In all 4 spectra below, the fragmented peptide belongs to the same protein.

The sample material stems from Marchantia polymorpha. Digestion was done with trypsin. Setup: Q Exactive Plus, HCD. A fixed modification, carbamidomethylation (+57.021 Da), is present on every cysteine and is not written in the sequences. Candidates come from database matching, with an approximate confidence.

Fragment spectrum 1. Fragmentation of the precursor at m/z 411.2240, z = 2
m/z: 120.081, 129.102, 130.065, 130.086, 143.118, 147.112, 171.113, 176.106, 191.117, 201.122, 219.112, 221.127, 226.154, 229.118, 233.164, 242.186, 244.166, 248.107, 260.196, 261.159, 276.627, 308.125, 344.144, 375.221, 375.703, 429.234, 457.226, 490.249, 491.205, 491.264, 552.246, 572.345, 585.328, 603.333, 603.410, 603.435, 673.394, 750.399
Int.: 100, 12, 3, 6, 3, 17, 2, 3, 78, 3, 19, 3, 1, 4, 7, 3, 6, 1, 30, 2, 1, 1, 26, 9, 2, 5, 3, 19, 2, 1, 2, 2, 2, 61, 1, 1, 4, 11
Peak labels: 147.112 (y1), 260.196 (y2), 375.221 (y3), 490.249 (y4), 603.333 (y5), 750.399 (y6), 375.703 (y6^2), 219.112 (b2), 129.102 (y1-H2O), 130.086 (y1-NH3), 242.186 (y2-H2O), 585.328 (y5-H2O), 191.117 (a2), 201.122 (int. LD-CO), 229.118 (int. LD), 233.164 (int. FL-CO), 261.159 (int. FL), 344.144 (int. LDD), 457.226 (int. LDDL), 120.081 (imm F)
Leading candidate: AFLDDLK (confidence 99%)

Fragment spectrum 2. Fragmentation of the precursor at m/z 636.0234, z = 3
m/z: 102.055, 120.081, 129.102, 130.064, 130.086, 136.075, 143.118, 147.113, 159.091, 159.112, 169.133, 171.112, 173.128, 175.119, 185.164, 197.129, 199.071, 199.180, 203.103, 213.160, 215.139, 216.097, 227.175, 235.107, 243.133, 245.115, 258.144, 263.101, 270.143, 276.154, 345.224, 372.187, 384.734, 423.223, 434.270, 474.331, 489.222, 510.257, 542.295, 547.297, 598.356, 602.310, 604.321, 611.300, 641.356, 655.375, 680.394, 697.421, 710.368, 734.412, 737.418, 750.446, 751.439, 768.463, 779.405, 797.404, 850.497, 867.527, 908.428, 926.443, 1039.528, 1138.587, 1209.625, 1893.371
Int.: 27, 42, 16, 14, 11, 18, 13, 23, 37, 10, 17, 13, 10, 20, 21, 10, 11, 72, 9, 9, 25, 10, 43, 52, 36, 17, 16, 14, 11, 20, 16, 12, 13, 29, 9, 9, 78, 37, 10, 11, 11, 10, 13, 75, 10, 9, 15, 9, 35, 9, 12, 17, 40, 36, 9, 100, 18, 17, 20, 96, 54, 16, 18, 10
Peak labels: 147.113 (y1), 276.154 (y2), 423.223 (y3), 510.257 (y4), 611.300 (y5), 710.368 (y6), 797.404 (y7), 926.443 (y8), 1039.528 (y9), 1138.587 (y10), 1209.625 (y11), 227.175 (b2), 598.356 (b6), 697.421 (b7), 768.463 (b8), 867.527 (b9), 129.102 (y1-H2O), 130.086 (y1-NH3), 258.144 (y2-H2O), 908.428 (y8-H2O), 680.394 (b7-NH3), 750.446 (b8-H2O), 751.439 (b8-NH3), 850.497 (b9-NH3), 199.180 (a2), 143.118 (int. VA-CO), 171.112 (int. VA), 185.164 (int. IV-CO), 213.160 (int. IV), 215.139 (int. LE-CO), 216.097 (int. NT), 235.107 (int. SF), 243.133 (int. LE), 372.187 (int. VNTG), 102.055 (imm E), 120.081 (imm F)
Leading candidate: LIVNTGVAVLESVTSFEK (confidence 99%)

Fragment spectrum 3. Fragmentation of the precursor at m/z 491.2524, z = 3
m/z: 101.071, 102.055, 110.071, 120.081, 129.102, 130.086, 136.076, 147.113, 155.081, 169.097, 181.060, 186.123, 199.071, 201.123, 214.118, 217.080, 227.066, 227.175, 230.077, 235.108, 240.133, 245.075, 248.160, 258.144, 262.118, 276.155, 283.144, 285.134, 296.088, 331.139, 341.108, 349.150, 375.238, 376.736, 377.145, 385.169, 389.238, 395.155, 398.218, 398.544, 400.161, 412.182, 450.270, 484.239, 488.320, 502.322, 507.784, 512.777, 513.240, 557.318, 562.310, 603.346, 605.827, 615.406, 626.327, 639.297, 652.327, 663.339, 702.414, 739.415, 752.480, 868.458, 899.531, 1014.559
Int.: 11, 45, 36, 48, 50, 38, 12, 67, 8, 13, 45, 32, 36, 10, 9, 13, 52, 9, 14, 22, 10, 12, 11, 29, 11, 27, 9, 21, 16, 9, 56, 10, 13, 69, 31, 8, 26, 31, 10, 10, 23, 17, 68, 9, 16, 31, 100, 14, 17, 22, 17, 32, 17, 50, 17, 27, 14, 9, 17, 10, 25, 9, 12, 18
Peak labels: 147.113 (y1), 276.155 (y2), 389.238 (y3), 502.322 (y4), 615.406 (y5), 376.736 (y6^2), 899.531 (y7), 450.270 (y7^2), 1014.559 (y8), 507.784 (y8^2), 557.318 (y9^2), 245.075 (b2), 129.102 (y1-H2O), 130.086 (y1-NH3), 258.144 (y2-H2O), 605.827 (y10-NH3^2), 663.339 (y11-NH3^2), 227.066 (b2-H2O), 341.108 (b3-H2O), 102.055 (a1), 217.080 (a2), 186.123 (int. NV-CO), 214.118 (int. NV), 227.175 (int. LL), 230.077 (int. DN), 285.134 (int. FH), 398.218 (int. FHL), 400.161 (int. DFH), 110.071 (imm H), 120.081 (imm F)
Leading candidate: EDNVDFHLLLEK (confidence 99%)

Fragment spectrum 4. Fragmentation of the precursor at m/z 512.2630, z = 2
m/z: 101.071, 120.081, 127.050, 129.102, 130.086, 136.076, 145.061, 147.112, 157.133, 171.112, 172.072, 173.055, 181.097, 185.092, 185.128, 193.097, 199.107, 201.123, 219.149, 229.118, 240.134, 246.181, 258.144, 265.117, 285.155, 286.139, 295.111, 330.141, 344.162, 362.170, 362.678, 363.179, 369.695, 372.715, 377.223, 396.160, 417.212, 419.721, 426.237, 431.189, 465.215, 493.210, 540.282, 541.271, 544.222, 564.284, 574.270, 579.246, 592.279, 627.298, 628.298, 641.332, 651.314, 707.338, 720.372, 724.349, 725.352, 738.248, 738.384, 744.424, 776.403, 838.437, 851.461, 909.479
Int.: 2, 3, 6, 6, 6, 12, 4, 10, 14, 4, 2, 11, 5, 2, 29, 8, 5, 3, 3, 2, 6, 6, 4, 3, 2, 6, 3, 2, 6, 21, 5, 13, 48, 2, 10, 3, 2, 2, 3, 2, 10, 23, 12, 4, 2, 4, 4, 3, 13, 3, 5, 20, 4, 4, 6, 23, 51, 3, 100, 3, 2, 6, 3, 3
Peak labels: 147.112 (y1), 246.181 (y2), 377.223 (y3), 540.282 (y4), 641.332 (y5), 738.384 (y6), 369.695 (y6^2), 851.461 (y7), 426.237 (y7^2), 173.055 (b2), 286.139 (b3), 129.102 (y1-H2O), 130.086 (y1-NH3), 720.372 (y6-H2O), 145.061 (a2), 258.144 (a3), 171.112 (int. PT-CO), 181.097 (int. PT-H2O), 199.107 (int. PT), 201.123 (int. DI-CO), 229.118 (int. DI), 265.117 (int. TY), 295.111 (int. YM), 344.162 (int. PTY-H2O), 362.170 (int. PTY), 396.160 (int. TYM), 493.210 (int. PTYM), 592.279 (int. PTYMV), 136.076 (imm Y)
Leading candidate: GDIPTYMVK (confidence 99%)

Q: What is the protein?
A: Uncharacterized protein (AXG93_2931s1250, A0A176VX81).

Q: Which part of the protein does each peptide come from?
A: AFLDDLK (266-272), LIVNTGVAVLESVTSFEK (279-296), EDNVDFHLLLEK (315-326), GDIPTYMVK (340-348).

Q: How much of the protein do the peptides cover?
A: 46 of 395 residues covered (12%).